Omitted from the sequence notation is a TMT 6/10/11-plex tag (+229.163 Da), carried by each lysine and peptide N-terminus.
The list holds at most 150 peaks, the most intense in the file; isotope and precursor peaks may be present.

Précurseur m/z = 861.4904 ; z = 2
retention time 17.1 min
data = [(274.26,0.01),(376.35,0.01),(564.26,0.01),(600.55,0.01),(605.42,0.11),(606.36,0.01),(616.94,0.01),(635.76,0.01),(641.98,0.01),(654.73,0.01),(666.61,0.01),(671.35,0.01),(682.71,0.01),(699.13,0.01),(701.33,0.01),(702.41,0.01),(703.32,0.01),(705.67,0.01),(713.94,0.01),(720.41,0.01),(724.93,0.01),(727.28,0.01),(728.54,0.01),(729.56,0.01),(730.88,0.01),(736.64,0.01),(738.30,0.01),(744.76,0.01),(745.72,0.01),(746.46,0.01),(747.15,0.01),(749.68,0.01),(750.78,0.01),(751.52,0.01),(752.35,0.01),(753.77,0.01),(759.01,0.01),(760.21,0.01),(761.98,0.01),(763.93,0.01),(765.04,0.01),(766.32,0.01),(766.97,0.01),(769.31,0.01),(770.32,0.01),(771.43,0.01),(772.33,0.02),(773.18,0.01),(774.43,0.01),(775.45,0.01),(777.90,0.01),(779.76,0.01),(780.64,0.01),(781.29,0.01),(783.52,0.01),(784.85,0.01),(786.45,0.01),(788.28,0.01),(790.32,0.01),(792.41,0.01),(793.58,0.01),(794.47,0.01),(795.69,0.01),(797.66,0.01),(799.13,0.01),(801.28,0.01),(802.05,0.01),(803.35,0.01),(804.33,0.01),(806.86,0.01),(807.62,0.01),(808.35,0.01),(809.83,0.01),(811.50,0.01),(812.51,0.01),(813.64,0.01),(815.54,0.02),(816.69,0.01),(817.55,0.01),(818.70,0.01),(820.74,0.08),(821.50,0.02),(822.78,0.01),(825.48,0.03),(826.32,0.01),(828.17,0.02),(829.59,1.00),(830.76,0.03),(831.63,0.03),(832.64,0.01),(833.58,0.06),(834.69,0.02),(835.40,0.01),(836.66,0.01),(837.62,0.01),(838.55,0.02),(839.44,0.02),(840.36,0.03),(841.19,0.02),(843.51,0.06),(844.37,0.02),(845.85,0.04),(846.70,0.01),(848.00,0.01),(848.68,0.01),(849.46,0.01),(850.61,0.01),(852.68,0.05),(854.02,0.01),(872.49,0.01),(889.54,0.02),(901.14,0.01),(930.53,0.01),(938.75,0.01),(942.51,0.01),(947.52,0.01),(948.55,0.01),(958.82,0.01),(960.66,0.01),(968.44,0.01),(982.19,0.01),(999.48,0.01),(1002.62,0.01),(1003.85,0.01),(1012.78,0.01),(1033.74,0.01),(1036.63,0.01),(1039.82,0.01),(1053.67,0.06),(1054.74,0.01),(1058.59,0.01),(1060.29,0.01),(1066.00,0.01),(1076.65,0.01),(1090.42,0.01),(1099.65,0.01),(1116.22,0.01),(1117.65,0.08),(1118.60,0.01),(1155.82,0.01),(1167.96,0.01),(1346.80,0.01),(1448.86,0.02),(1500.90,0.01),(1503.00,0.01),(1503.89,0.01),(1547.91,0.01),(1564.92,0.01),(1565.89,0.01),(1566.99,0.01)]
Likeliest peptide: LM(ox)RQDIDTQK (confidence 0.90)
Modifications: oxidation on M2
Molecular formula: C67[13C]8H130N18[15N]2O23S
Theoretical neutral mass: 1720.9548 Da
Mass error: +6.7 ppm
Intensity explained: 14%
Backbone bonds with an ion: 2 of 9
Protein match: DNA repair protein RAD50 (RAD50, Q92878)
Species: Homo sapiens
Measured neutral mass: 1720.966 Da
Residues whose order the peaks leave open: L1-D5, I6-D7, T8-K10
Fragment ions: y3 = 605.42 | y3 iso1 = 606.36 | y5 = 833.58 | y5 iso1 = 834.69 | parent-H2O++ = 852.68 | b5 = 889.54 | b7 = 1117.65 | b7 iso1 = 1118.60

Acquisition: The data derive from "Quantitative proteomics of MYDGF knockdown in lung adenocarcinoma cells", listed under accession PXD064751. Biological source: Homo sapiens. Proteolysis: trypsin. Spectra were recorded on Orbitrap Fusion Lumos using CID fragmentation. Fragment m/z values are accurate only to about 0.5.